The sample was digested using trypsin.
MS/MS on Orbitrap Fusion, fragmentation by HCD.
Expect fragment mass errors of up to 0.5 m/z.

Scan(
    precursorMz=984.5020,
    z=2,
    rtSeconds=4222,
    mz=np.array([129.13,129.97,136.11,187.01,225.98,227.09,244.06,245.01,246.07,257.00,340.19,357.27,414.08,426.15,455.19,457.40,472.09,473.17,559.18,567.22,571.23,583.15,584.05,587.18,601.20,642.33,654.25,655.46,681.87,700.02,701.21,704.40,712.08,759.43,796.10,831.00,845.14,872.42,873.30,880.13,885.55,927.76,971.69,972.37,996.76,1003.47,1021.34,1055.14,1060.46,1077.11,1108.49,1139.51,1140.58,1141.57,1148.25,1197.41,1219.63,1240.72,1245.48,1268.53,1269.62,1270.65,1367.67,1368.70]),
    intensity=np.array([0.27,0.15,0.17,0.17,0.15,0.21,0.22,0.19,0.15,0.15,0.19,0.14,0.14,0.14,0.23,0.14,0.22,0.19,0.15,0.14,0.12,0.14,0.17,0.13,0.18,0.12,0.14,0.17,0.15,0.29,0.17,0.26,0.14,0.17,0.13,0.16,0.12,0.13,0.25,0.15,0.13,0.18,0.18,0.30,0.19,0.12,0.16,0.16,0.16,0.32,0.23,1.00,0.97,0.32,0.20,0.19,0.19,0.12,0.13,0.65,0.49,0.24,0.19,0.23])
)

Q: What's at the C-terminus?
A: K, that is, lysine.

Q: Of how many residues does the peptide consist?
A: Residue count: 18.

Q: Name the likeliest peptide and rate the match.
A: EDLDQVEPAVIEAQNAVK
Assignment confidence: 99%

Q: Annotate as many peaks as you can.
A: 245.01 (b2) | 246.07 (y2) | 414.08 (y4-NH3) | 559.18 (y5) | 583.15 (b5-H2O) | 584.05 (b5-NH3) | 601.20 (b5) | 759.43 (y7) | 872.42 (y8) | 1139.51 (y11) | 1268.53 (y12) | 1269.62 (y12 isotope) | 1367.67 (y13)

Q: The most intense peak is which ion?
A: At m/z 1139.51: y11, corresponding to the last 11 residues (PAVIEAQNAVK), charge 1+.